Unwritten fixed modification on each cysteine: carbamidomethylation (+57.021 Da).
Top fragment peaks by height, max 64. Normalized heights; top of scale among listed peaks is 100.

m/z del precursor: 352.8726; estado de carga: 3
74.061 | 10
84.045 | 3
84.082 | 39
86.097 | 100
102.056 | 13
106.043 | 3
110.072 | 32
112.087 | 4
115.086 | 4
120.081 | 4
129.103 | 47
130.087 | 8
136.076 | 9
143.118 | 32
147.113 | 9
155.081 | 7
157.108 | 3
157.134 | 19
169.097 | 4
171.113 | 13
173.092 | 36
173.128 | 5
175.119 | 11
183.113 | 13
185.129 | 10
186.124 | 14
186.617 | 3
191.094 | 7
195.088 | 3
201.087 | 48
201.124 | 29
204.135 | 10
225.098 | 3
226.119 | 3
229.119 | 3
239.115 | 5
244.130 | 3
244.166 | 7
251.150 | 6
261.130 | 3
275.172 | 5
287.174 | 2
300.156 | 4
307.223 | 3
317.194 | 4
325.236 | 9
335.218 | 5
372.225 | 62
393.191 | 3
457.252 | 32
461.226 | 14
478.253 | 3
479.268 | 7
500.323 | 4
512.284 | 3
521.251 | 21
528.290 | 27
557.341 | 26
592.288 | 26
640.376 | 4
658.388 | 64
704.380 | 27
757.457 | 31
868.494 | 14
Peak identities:
| m/z | ion |
|---|---|
| 147.113 | y1 |
| 74.061 | y1^2+ |
| 204.135 | y2 |
| 275.172 | y3 |
| 372.225 | y4 |
| 186.617 | y4^2+ |
| 500.323 | y5 |
| 557.341 | y6 |
| 658.388 | y7 |
| 757.457 | y8 |
| 479.268 | y10^2+ |
| 171.113 | b2 |
| 300.156 | b3 |
| 129.103 | y1-18 |
| 130.087 | y1-17 |
| 186.124 | y2-18 |
| 640.376 | y7-18 |
| 868.494 | y9-18 |
| 143.118 | a2 |
| 226.119 | int(PAG) |
| 287.174 | int(TGK) |
| 84.045 | immonium E-18 |
| 84.082 | immonium K-17 |
| 102.056 | immonium E |
ID: VAEVTGKPAGK
Confidence: firm
PTMs: none
Molecular formula: C46H81N13O15
Species: Streptomyces rimosus
Measured neutral mass: 1055.596 Da
Order not fixed by the main ion series: none

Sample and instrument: Sample from Streptomyces rimosus subsp. rimosus. Sample conditions: material: cells. Enzyme used for proteolysis: trypsin. The instrument was Q Exactive HF. Processing: isotope clusters collapsed and converted to charge 1; other peaks left as measured.